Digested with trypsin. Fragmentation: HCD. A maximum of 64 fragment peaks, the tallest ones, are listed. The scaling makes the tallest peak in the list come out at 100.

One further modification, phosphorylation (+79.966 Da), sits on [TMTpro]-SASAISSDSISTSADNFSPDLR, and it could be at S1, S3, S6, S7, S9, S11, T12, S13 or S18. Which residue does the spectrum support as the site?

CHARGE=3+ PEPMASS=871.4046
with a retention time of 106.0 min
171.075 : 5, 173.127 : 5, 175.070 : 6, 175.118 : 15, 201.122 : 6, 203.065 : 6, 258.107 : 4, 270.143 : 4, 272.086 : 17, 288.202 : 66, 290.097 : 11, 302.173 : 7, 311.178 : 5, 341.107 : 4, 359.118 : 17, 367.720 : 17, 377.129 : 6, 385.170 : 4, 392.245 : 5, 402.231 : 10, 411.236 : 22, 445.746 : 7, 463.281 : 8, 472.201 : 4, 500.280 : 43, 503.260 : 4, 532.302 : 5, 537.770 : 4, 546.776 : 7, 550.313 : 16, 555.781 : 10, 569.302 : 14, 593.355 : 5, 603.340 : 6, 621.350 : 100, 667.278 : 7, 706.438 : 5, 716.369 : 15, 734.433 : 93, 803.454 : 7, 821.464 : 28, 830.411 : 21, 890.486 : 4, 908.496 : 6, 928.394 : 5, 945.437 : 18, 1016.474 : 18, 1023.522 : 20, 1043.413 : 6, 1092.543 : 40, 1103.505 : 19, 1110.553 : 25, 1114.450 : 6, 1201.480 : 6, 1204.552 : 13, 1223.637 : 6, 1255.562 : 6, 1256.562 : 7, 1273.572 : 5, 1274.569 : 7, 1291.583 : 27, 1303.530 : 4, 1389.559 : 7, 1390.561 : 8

The site is S18, and the peptide is written [TMTpro]-SASAISSDSISTSADNFS[Phospho]PDLR. With the modification on S18 there is a fit to y5 at 667.278, y8 at 1043.413 and y9 at 1114.450; with it on S13 there is not. The fragment evidence, y5 at 667.278, y8 at 1043.413 and y10 at 1201.480, agrees with S18 but not with T12. S18 accounts for y5 at 667.278, y8 at 1043.413 and y10 at 1201.480, which S11 cannot do.

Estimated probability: 99%
Annotation:
173.127	int IS-CO
175.070	int SS
175.118	y1
201.122	int IS
203.065	int SD
272.086	int SSD-H2O
288.202	y2
290.097	int SSD
377.129	int SSDS
392.245	b1
463.281	b2
500.280	y4
532.302	b3-H2O
550.313	b3
569.302	y5-H3PO4
593.355	a4
603.340	b4-H2O
621.350	b4
667.278	y5
706.438	a5
716.369	y6-H3PO4
734.433	b5
803.454	b6-H2O
821.464	b6
830.411	y7-H3PO4
890.486	b7-H2O
908.496	b7
928.394	y7
945.437	y8-H3PO4
1016.474	y9-H3PO4
1023.522	b8
1043.413	y8
1092.543	b9-H2O
1103.505	y10-H3PO4
1110.553	b9
1114.450	y9
1201.480	y10
1204.552	y11-H3PO4
1223.637	b10
1291.583	y12-H3PO4
1389.559	y12
1390.561	y12 isotope